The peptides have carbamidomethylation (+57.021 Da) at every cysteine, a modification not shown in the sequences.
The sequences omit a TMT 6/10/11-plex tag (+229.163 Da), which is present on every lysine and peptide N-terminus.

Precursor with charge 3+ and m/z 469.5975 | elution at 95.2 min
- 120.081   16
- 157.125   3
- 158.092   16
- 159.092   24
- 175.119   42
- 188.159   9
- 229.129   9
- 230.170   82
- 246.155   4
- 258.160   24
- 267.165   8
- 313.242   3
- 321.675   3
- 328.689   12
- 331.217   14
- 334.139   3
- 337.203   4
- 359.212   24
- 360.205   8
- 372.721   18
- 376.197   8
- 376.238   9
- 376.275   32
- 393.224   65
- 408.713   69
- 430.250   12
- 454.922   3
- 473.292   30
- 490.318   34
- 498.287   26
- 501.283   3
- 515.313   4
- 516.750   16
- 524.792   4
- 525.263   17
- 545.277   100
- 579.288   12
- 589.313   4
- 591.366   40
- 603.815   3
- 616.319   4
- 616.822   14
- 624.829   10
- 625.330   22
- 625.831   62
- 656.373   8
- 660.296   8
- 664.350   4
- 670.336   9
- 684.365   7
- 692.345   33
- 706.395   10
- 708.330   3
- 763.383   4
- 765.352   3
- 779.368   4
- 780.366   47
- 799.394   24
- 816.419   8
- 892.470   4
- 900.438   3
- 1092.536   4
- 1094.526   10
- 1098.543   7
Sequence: ERWDTNK
Match probability: 0.99
PTMs: only the fixed ones
Molecular formula: C56[13C]8H101N15[15N]2O18
Calculated monoisotopic mass: 1405.7720 Da
From protein: Coagulation factor XIII A chain (F13A1, P00488)
Protein positions: 56-62
Order taken from the database: none
Matched peaks: 230.170: tag ion | 408.713: b4^2 | 591.366: y3 | 490.318: y2 | 376.275: y1 | 473.292: y2-17 | 498.287: b2-17 | 359.212: b1 | 159.092: imm(W) | 258.160: b2^2 | 799.394: b4-17 | 331.217: a1 | 706.395: y4 | 816.419: b4 | 684.365: b3-17 | 515.313: b2 | 892.470: y5 | 524.792: y6^2 | 900.438: b5-17

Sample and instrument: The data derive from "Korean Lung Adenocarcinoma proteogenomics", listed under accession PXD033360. Origin (species): Homo sapiens. Sample conditions: material: lung tissue; clinical group: never-smoker lung adenocarcinoma without EGFR or ALK alteration; extract: tryptic peptides, high-pH reversed-phase fraction, global proteome; fraction: 13. Digestion: trypsin. Measured on Q Exactive (HCD).